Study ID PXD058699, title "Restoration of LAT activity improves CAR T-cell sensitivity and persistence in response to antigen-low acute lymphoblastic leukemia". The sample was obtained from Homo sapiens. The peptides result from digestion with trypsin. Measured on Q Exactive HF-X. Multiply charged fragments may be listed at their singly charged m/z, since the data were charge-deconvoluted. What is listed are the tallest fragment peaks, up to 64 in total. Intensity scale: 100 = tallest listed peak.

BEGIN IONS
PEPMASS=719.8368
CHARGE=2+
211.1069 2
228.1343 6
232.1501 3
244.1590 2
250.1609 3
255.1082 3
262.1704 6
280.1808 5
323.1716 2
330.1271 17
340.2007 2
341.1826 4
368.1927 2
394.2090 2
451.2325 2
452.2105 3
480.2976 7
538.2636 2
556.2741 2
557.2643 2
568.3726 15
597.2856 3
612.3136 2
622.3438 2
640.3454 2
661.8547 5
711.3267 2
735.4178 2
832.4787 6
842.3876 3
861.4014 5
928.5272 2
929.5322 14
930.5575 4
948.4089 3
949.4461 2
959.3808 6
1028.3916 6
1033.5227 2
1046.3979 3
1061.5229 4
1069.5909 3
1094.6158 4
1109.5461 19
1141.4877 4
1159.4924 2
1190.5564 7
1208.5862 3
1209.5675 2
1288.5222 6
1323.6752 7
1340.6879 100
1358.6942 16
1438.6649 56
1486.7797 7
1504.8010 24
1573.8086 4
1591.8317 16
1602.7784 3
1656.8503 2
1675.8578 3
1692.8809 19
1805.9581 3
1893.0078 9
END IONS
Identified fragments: 1438.6649 precursor; 262.1704 y2-18; 1288.5222 b11; 1028.3916 b9-18; 280.1808 y2; 1141.4877 b10-18; 1046.3979 b9; 711.3267 precursor-17^2; 1159.4924 b10; 556.2741 b5; 538.2636 b5-18
Sequences that fit:
#1 QLNAEDMDEIEK[Label:2H(4)] 40%